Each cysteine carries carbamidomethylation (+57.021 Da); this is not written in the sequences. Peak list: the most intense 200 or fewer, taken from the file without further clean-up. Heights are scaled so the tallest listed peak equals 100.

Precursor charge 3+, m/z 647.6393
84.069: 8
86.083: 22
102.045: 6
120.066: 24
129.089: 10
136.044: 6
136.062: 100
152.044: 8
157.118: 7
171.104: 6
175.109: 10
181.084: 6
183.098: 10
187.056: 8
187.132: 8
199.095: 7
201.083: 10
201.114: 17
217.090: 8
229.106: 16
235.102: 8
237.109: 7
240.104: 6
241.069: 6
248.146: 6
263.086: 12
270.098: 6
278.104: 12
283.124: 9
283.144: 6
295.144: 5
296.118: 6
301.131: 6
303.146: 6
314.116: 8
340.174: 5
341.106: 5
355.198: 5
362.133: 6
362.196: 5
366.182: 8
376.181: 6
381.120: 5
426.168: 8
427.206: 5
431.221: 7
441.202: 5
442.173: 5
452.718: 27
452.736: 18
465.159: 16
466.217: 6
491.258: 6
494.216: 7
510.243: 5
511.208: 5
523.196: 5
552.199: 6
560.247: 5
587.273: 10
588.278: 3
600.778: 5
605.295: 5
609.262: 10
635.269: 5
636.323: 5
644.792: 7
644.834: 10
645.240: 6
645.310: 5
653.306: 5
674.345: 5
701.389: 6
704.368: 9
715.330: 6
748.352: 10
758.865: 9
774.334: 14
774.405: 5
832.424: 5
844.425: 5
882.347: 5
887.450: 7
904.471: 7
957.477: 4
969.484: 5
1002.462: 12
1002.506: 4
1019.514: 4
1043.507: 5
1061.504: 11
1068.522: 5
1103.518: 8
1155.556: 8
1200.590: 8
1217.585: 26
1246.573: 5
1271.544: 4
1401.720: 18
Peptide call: GGYFDLAPTDLGENCRR [0.90]
Elemental formula: C82H125N25O28S
Calculated mass: 1939.8847 Da
Matched intensity: 16%
Backbone bonds with an ion: 8 of 16
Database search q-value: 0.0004
Species: Bacillus subtilis
Measured neutral mass: 1939.896 Da
Explained peaks: 491.258 y3, 605.295 y4, 303.146 y4++, 452.718 y7++, 510.243 y8++, 1217.585 y10, 1401.720 y12, 758.865 y13++, 653.306 b6, 774.334 y6-NH3, 1002.462 y8-NH3, 1103.518 y9-NH3, 600.778 y10-NH3++

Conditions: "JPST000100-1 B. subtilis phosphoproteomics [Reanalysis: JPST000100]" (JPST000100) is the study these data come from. Sampled organism(s): Bacillus subtilis. Sample details: extract: phosphopeptide enrichment. Digestion enzyme: trypsin. Spectra from TripleTOF 5600.